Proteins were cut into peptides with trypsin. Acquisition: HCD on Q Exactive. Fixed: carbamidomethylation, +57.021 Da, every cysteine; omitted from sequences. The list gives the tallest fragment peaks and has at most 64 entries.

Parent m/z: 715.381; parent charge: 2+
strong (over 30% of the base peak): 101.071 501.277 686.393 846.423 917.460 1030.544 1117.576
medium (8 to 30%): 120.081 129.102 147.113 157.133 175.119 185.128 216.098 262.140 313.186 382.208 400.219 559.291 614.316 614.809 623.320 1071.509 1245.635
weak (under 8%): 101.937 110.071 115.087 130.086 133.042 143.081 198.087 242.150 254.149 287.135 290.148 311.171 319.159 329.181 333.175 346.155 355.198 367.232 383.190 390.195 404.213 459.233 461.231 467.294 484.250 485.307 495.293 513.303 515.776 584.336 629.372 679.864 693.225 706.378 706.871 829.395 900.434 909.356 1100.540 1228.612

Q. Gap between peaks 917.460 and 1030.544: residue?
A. It works out to 113.084, which fits leucine or isoleucine (L/I) (residue mass 113.084).

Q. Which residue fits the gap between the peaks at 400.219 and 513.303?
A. With a residue mass of 113.084, leucine or isoleucine (L/I) matches the gap of 113.084.

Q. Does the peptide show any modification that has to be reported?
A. The answer is no.

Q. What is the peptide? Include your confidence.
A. ALQSLACGKPTQR (prob. 0.99)

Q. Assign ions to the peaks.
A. 175.119 = y1 | 501.277 = y4 | 629.372 = y5 | 686.393 = y6 | 846.423 = y7 | 917.460 = y8 | 459.233 = y8^2 | 1030.544 = y9 | 515.776 = y9^2 | 1117.576 = y10 | 559.291 = y10^2 | 1245.635 = y11 | 623.320 = y11^2 | 679.864 = y12^2 | 185.128 = b2 | 313.186 = b3 | 400.219 = b4 | 513.303 = b5 | 584.336 = b6 | 484.250 = y4-17 | 829.395 = y7-17 | 900.434 = y8-17 | 1100.540 = y10-17 | 1228.612 = y11-17 | 614.316 = y11-18^2 | 614.809 = y11-17^2 | 382.208 = b4-18 | 383.190 = b4-17 | 495.293 = b5-18 | 157.133 = a2 | 485.307 = a5 | 706.378 = prec-18^2 | 706.871 = prec-17^2 | 198.087 = QS-18 internal | 216.098 = QS internal | 242.150 = LQ internal | 311.171 = LQS-18 internal | 329.181 = LQS internal | 346.155 = CGK internal | 101.071 = imm(Q) | 133.042 = imm(C(cam))